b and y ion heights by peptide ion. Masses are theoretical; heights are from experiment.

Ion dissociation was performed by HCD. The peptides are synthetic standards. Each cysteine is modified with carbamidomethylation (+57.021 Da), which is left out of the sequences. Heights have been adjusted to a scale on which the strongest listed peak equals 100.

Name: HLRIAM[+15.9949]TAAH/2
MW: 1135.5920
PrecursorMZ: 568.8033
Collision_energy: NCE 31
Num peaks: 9
156.077 100 y1
227.114 25 y2
251.150 5 b2
298.151 3 y3
420.231 6 b7^2
455.750 9 b8^2
491.269 10 b9^2
910.493 11 b8
981.530 42 b9

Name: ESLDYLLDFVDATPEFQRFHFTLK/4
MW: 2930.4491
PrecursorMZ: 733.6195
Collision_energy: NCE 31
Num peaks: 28
147.113 2 y1
217.082 3 b2
260.197 3 y2
361.245 6 y3
445.193 4 b4
483.926 7 y11^3
508.313 5 y4
517.609 1 y12^3
608.256 8 b5
612.338 3 y9^2
612.653 1 y15^3
645.372 2 y5
676.859 1 y10^2
721.340 13 b6
725.385 54 y11^2
775.909 18 y12^2
811.428 32 y13^2
834.424 4 b7
868.941 100 y14^2
918.476 30 y15^2
948.541 1 y7
949.451 15 b8
992.010 10 y16^2
1049.523 16 y17^2
1096.520 5 b9
1106.065 5 y18^2
1310.615 1 b11
1449.764 4 y11

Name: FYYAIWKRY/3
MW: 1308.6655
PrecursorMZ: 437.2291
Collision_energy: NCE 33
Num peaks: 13
182.081 28 y1
311.139 6 b2
326.682 14 y4^2
338.182 14 y2
383.224 16 y5^2
418.742 30 y6^2
466.277 34 y3
500.274 30 y7^2
581.806 17 y8^2
652.357 100 y4
765.441 55 y5
836.478 82 y6
999.541 21 y7

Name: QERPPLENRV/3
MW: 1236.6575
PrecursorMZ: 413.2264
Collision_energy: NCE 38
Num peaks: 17
118.086 3 y1
207.608 1 b3^2
256.135 4 b4^2
258.108 2 b2
274.187 7 y2
364.208 5 y6^2
388.230 64 y3
412.735 5 y7^2
414.210 10 b3
490.785 7 y8^2
511.262 3 b4
517.273 100 y4
555.307 5 y9^2
630.357 36 y5
727.410 26 y6
824.462 15 y7
964.485 2 b8

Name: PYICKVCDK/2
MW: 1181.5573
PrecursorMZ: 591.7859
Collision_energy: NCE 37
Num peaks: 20
147.113 18 y1
261.123 100 y4^2
261.123 100 b2
262.140 16 y2
374.207 11 b3
405.186 9 y6^2
422.170 69 y3
461.728 8 y7^2
518.733 2 b8^2
521.239 47 y4
534.238 5 b4
543.260 10 y8^2
649.334 29 y5
662.333 6 b5
761.401 4 b6
809.364 75 y6
921.432 1 b7
922.448 63 y7
1036.459 2 b8
1085.512 29 y8

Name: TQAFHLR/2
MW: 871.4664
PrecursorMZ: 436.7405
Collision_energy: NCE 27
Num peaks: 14
175.119 7 y1
230.114 36 b2
286.669 2 y4^2
288.203 6 y2
301.151 11 b3
322.187 5 y5^2
386.217 7 y6^2
425.262 16 y3
448.219 1 b4
572.330 26 y4
585.278 1 b5
643.367 100 y5
698.362 1 b6
771.426 4 y6

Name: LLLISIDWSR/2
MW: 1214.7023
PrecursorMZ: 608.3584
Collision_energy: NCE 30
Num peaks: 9
175.119 7 y1
227.175 93 b2
340.259 35 b3
448.230 10 y3
563.257 9 y4
676.341 14 y5
763.373 100 y6
876.457 82 y7
989.541 71 y8

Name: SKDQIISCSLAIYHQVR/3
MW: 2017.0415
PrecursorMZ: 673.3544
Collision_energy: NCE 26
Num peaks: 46
175.119 15 y1
216.134 43 b2
270.156 11 y4^2
274.187 8 y2
331.161 21 b3
343.198 2 b6^2
351.688 22 y5^2
386.714 3 b7^2
402.246 23 y3
408.230 18 y6^2
443.748 19 y7^2
459.220 12 b4
466.729 3 b8^2
500.290 6 y8^2
510.245 8 b9^2
539.305 59 y4
543.806 4 y9^2
566.787 6 b10^2
572.304 25 b5
602.306 15 b11^2
623.822 9 y10^2
658.848 5 b12^2
667.338 81 y11^2
685.388 22 b6
702.368 100 y5
723.880 79 y12^2
772.420 6 b7
780.422 34 y13^2
808.909 2 b14^2
815.452 60 y6
844.451 26 y14^2
872.938 5 b15^2
886.489 62 y7
901.965 85 y15^2
922.472 4 b16^2
932.451 4 b8
999.573 13 y8
1019.483 20 b9
1086.605 11 y9
1132.567 9 b10
1203.604 21 b11
1246.636 6 y10
1316.688 7 b12
1333.668 14 y11
1446.752 4 y12
1479.751 2 b13

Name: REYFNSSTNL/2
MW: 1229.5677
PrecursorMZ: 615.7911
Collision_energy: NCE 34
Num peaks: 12
132.102 36 y1
246.145 35 y2
286.151 9 b2
355.666 10 b5^2
399.182 20 b6^2
449.214 42 b3
596.283 63 b4
710.326 100 b5
797.358 59 b6
884.390 53 b7
985.437 37 b8
1099.480 30 b9